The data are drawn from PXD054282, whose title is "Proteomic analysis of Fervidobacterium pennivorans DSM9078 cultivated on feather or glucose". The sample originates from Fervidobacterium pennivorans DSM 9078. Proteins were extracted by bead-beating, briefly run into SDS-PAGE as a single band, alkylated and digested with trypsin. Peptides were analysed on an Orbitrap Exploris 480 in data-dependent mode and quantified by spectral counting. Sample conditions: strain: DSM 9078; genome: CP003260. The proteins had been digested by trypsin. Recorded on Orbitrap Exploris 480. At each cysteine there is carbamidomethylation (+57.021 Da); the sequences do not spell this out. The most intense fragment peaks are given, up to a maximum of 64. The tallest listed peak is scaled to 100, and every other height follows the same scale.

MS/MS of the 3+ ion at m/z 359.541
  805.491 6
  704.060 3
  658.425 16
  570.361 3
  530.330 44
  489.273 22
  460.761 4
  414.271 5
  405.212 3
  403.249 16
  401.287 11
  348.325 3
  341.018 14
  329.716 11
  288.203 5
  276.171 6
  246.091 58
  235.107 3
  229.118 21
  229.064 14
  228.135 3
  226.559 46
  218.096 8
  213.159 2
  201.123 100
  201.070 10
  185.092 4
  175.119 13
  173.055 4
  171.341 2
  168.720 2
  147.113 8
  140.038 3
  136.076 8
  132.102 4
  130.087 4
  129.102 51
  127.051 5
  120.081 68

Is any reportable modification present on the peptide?
Negative.

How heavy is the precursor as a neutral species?
The value is 1075.601 Da, the product of (m/z − 1.00728) and 3.

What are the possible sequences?
VGDFKELLR
Conf.: near certain

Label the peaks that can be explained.
mz,ion
120.081,imm(F)
129.102,a2
530.330,y4
489.273,y8^2
658.425,y5
403.249,y6^2
175.119,y1
329.716,y5^2
401.287,y3
805.491,y6
276.171,int FK
288.203,y2
460.761,y7^2
173.055,int GD
405.212,int FKE

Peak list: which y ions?
y1, y2, y3, y4, y5, y6, y7 and y8.

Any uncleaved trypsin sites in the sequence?
1, C-terminal to K5.

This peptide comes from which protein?
Uncharacterized protein (Ferpe_0443, H9UAP0), residues 468 to 476.

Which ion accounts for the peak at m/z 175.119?
The peak at m/z 175.119 comes from y1, that is, the last residue (R), charge 1+.